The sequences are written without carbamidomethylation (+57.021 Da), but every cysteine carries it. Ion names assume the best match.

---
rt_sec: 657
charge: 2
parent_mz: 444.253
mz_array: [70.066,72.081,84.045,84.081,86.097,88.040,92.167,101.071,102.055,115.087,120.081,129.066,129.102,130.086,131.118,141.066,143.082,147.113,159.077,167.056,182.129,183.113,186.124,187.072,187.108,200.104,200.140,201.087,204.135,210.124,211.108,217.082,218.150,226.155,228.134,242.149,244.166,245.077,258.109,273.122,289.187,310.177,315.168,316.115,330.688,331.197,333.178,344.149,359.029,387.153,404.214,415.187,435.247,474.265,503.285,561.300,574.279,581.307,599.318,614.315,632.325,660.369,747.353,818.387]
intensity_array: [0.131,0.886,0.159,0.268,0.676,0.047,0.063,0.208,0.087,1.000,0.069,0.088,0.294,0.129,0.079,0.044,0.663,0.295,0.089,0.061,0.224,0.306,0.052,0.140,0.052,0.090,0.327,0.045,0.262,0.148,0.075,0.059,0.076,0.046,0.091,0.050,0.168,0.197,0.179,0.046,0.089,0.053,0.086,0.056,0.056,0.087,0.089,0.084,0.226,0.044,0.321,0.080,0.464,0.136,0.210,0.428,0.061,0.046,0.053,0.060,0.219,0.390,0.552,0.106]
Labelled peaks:
  147.113 y1 +K
  218.150 y2 +A
  289.187 y3 +A
  474.265 y5 +GQ
  561.300 y6 +S
  660.369 y7 +V
  330.688 y7++
  228.134 b2 +QV
  599.318 b6
  129.102 y1-H2O
  130.086 y1-NH3
  210.124 b2-H2O
  211.108 b2-NH3
  310.177 b3-NH3
  581.307 b6-H2O
  101.071 a1
  200.140 a2
  435.247 precursor-H2O++
  273.122 int(SGQ)
  72.081 imm V
  84.045 imm Q-NH3
  84.081 imm K-NH3
Ranking:
* QVVSGQAAK | 99%
Modifications: none; Calculated monoisotopic mass: 886.4872 Da; Matched intensity: 39%; Protein's organism: Mus musculus; Order taken from the database: Q1-V2, G5-Q6
Apparently also in the isolation window: AADEVAEGK/2 at m/z 445.22, with b2 143.082, y2 204.135, b3 258.109, y3 333.178, b4 387.153, y4 404.214, y5 503.285, y6 632.325, y7 747.353, y8 818.387

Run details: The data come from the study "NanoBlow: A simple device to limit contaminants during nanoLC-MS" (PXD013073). Source organism: Mus musculus. Recorded for this sample: material: brain tryptic digest; dose: 100 ng peptide injected. enzyme=trypsin. Which instrument and fragmentation? Q Exactive and HCD.